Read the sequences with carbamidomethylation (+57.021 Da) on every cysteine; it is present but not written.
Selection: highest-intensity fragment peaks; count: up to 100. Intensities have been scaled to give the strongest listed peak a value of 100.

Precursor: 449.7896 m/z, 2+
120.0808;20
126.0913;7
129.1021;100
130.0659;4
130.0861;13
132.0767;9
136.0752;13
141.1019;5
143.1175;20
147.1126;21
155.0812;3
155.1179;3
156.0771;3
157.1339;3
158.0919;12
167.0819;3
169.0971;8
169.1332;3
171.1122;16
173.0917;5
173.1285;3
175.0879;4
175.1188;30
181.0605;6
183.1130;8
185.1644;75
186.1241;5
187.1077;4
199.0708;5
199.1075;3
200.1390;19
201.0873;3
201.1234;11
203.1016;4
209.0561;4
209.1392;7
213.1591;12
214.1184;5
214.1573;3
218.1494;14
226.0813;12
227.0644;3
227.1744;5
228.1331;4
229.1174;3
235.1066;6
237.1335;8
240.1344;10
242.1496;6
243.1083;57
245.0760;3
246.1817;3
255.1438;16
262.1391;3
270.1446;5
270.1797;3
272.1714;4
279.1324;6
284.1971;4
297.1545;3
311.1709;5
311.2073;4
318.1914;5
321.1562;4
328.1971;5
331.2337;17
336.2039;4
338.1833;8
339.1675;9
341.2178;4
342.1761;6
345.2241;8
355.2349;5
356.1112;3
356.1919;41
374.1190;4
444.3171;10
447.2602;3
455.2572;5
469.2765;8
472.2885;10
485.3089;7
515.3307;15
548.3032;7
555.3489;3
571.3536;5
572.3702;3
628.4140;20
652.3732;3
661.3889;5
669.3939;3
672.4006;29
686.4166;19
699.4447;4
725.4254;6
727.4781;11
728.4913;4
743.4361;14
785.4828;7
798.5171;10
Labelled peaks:
147.1126  y(1)
218.1494  y(2)
331.2337  y(3)
444.3171  y(4)
572.3702  y(5)
686.4166  y(6)
785.4828  y(7)
213.1591  b(2)
455.2572  b(4)
129.1021  y(1)-H2O
130.0861  y(1)-NH3
200.1390  y(2)-H2O
201.1234  y(2)-NH3
555.3489  y(5)-NH3
669.3939  y(6)-NH3
185.1644  a(2)
342.1761  internal-VNQ
355.2349  internal-QLL
356.1919  internal-NQL
469.2765  internal-NQLL
Assignment: LVNQLLAK
Est. probability: 0.99
Modified residues: none | Monoisotopic mass: 897.5648 Da | Cleavages seen: 7 of 7 | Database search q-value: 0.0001 | Protein: Chaperone protein HtpG (htpG, B4F1Q3) | Position in protein: 618-625 | Species: Proteus mirabilis | Observed mass: 897.565 Da | Stretches of unproven order: none

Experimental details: Organisms in this study: Candida albicans and Proteus mirabilis HI4320. Recorded for this sample: strain: HI4320; medium: KBM cell culture medium; treatment: none (unconditioned medium); time: 5 h. The protein sample was treated with trypsin for digestion. Data acquired on Q Exactive HF.